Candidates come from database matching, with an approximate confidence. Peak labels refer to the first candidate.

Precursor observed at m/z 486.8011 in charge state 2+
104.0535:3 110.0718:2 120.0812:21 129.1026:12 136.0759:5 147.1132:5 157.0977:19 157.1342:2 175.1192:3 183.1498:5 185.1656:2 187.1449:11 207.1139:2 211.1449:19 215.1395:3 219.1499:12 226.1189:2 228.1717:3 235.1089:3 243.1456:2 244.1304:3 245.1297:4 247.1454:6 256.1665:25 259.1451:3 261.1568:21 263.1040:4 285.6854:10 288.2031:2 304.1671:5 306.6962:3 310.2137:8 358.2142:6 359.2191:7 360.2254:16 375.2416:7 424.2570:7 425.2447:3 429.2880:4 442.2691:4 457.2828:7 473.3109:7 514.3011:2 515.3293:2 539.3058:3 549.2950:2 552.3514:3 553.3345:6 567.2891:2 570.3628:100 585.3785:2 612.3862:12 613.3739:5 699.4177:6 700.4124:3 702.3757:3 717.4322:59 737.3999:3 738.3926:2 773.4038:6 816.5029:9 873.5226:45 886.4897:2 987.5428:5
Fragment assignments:
147.1132 y1
261.1568 y2
360.2254 y3
473.3109 y4
570.3628 y5
285.6854 y5(2+)
717.4322 y6
359.2191 y6(2+)
816.5029 y7
873.5226 y8
157.0977 b2
256.1665 b3
613.3739 b6
243.1456 y2-H2O
244.1304 y2-NH3
553.3345 y5-NH3
700.4124 y6-NH3
129.1026 a2
228.1717 a3
585.3785 a6
183.1498 internal PL-CO
211.1449 internal PL
219.1499 internal VF-CO
245.1297 internal FP
247.1454 internal VF
304.1671 internal GVF
310.2137 internal PLV
358.2142 internal FPL
424.2570 internal PLVN
457.2828 internal VFPL
120.0812 imm. F
Possible peptides: {"VGVFPLVNK": 0.99}
Formula: C47H77N11O11
Precursor error: +7.4 ppm
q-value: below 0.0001
Source protein: Glycine--tRNA ligase (glyS, Q6M0Q7)
Protein positions: 483-491
Neutral mass: 971.588 Da
Residues whose order the peaks leave open: none
Likely interfering peptide: TLMQTLAYVQHR, charge 3, m/z 487.60; its peaks: y1 175.1192, b2 215.1395, y4 539.3058, y5 702.3757, y6 773.4038, y7 886.4897, y8 987.5428

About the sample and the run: The study covers Nitratidesulfovibrio vulgaris str. Hildenborough and Methanococcus maripaludis S2. Protease for the digest: trypsin. Spectra from Orbitrap Exploris 480, fragmentation method HCD.